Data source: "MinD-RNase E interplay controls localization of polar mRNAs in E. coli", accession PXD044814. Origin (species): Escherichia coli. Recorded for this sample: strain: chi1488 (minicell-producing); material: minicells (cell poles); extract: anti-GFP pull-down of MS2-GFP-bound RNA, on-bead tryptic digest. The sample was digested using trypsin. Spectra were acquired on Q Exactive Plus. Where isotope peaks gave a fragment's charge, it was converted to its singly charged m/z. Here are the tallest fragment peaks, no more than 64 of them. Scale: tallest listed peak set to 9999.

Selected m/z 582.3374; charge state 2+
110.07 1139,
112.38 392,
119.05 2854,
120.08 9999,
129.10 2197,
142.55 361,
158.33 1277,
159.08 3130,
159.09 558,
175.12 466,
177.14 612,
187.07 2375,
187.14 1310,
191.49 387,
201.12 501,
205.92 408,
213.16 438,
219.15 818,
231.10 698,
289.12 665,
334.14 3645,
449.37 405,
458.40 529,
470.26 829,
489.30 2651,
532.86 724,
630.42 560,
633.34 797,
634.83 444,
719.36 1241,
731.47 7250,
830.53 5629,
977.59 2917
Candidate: DAFVTELLKK
Reliability: probable, 90%
Other candidates: n/a
PTMs: none
Molecular formula: C54H90N12O16
Monoisotopic mass: 1162.6598 Da
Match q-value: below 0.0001
Protein: Periplasmic beta-glucosidase (bglX, P33363)
Protein's organism: Escherichia coli
Precursor neutral mass: 1162.660 Da
Order not shown by the fragments: D1-A2, E6-K10
What each peak is: 630.42 -> y5, 731.47 -> y6, 830.53 -> y7, 489.30 -> y8^2, 187.07 -> b2, 334.14 -> b3, 129.10 -> y1-18, 159.08 -> a2, 201.12 -> int(VT), 231.10 -> int(TE), 120.08 -> imm F